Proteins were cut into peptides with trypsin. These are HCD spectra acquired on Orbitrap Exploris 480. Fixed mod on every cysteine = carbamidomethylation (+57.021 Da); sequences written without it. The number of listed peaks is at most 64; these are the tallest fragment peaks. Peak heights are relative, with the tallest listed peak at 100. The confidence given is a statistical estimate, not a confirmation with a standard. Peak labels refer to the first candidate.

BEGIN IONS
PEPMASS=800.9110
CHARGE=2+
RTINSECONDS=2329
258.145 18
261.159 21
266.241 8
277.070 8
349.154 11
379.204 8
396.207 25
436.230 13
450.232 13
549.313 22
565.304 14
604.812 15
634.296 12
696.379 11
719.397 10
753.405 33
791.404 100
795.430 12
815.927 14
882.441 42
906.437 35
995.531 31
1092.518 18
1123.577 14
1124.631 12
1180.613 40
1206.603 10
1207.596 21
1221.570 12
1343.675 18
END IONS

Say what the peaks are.
mz,ion
379.204,y3
436.230,y4
549.313,y5
696.379,y6
753.405,y7
882.441,y8
995.531,y9
1123.577,y10
1180.613,y11
1343.675,y12
258.145,b3
261.159,internal FL

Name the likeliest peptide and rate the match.
1. SGLYGQLEGFLGFGR (confidence 99%)
Probable co-eluting peptide: ELGPAVEVLAAGAEWDPEAYGVR (3+), giving y7 791.404, b8 795.430, y8 906.437, y9 1092.518